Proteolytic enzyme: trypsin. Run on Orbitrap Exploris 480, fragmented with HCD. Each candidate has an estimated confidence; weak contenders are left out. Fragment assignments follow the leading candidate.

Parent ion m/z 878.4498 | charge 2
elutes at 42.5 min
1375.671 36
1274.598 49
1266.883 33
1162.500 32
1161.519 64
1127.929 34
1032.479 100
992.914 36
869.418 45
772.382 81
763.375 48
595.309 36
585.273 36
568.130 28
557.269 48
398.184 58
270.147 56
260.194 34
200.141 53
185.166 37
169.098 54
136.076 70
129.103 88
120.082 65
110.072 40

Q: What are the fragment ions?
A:
m/z 260.194: y2+
m/z 869.418: y7+
m/z 1032.479: y8+
m/z 1161.519: y9+
m/z 1274.598: y10+
m/z 1375.671: y11+
m/z 772.382: y13++
m/z 129.103: y1-H2O+
m/z 763.375: y13-H2O++
m/z 185.166: a2+
m/z 169.098: int. PA
m/z 270.147: int. PAT
m/z 120.082: F immonium
m/z 136.076: Y immonium

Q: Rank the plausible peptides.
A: IVPATLEYMDDFTIK
Match confidence: 99%

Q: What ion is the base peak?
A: m/z 1032.479 is due to y8+, that is, the last 8 residues (YMDDFTIK), charge 1+.

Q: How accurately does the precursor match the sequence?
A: The error is +2.8 ppm, given a calculated m/z of 878.4473.

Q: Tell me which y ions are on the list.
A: y2, y7, y8, y9, y10, y11 and y13.

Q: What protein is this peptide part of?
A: Glycolate oxidase subunit GlcD (C3Y92_09510, A0A4P6HL93, Solidesulfovibrio carbinolicus), residues 244 to 258.